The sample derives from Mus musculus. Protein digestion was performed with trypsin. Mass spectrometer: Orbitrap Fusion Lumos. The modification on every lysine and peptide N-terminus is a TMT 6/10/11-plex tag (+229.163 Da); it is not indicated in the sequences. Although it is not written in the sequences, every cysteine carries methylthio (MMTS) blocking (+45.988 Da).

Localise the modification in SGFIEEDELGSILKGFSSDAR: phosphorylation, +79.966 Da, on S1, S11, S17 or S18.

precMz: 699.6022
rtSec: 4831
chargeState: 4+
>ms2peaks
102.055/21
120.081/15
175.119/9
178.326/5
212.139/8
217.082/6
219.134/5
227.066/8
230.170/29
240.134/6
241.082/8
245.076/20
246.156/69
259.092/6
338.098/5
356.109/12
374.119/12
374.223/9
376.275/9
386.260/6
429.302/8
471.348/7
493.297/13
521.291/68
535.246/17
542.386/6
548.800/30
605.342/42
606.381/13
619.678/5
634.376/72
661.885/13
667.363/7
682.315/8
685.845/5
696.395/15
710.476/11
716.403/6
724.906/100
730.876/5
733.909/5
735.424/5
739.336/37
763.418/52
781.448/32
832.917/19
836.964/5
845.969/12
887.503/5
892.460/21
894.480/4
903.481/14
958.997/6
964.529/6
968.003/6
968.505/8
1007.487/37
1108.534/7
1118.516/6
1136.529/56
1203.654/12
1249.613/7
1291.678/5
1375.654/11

Placement on S11 fits y8++ at 548.800, y9++ at 605.342 and y7+ at 739.336; placement on S17 does not. Checked against y8++ at 548.800, y9++ at 605.342 and y7+ at 739.336: S11 fits, no fit for S18. With the modification on S11 there is a fit to b3+ at 521.291, b4+ at 634.376 and b8+ at 1136.529; with it on S1 there is not. The site is S11: SGFIEEDELGS[Phospho]ILKGFSSDAR.

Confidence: 99%
Fragment ions:
m/z 724.906: y12-H3PO4++
m/z 634.376: b4+
m/z 246.156: y2+
m/z 521.291: b3+
m/z 1136.529: b8+
m/z 763.418: b5+
m/z 605.342: y9++
m/z 1007.487: b7+
m/z 739.336: y7+
m/z 781.448: y13-H3PO4++
m/z 548.800: y8++
m/z 230.170: cleaved tag
m/z 892.460: b6+
m/z 102.055: E immonium
m/z 245.076: int. ED
m/z 535.246: y5+
m/z 696.395: y11-H3PO4++
m/z 120.081: F immonium
m/z 903.481: y15-H3PO4++
m/z 493.297: a3+
m/z 606.381: a4+
m/z 661.885: y10++
m/z 845.969: y14-H3PO4++
m/z 356.109: int. EED-H2O
m/z 374.119: int. EED
m/z 1375.654: b11-H3PO4+
m/z 374.223: b2+
m/z 175.119: y1+
m/z 968.505: y16-H3PO4++ isotope
m/z 227.066: int. ED-H2O
m/z 682.315: y6+
m/z 241.082: int. EE-H2O
m/z 1249.613: b9+
m/z 1108.534: a8+
m/z 471.348: int. LK
m/z 259.092: int. EE
m/z 968.003: y16-H3PO4++
m/z 1118.516: b8-H2O+
m/z 217.082: int. ED-CO
m/z 735.424: a5+